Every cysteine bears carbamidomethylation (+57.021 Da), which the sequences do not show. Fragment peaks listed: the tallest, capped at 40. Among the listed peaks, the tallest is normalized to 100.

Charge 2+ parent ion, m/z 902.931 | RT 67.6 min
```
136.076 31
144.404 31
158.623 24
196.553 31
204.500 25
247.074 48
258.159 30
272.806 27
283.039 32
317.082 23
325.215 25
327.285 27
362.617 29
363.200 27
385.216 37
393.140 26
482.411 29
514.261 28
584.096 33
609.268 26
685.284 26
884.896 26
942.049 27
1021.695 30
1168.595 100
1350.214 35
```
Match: MDYGGLGQEVQIEHTK [90%]
Modified residues: none
Formula: C77H121N21O27S
Calculated mass: 1803.8461 Da
Intensity explained: 32%
Bonds covered: 4 of 15
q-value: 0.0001
From protein: Carboxymethylenebutenolidase homolog (CMBL, A0A671XEN8)
Residues: 16-31
Measured neutral mass: 1803.847 Da
Order taken from the database: M1-D2, Y3-L6, G7-I12, H14-K16
Peak annotations: {"y10": 1168.595, "b2": 247.074, "y3": 385.216, "imm Y": 136.076, "y4": 514.261, "internal DYGG": 393.140}

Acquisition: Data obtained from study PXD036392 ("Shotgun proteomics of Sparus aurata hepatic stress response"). Species: Sparus aurata. Sample conditions: material: liver; trial: overcrowding; time: 54 days. Enzyme used for proteolysis: trypsin. MS instrument: Q Exactive.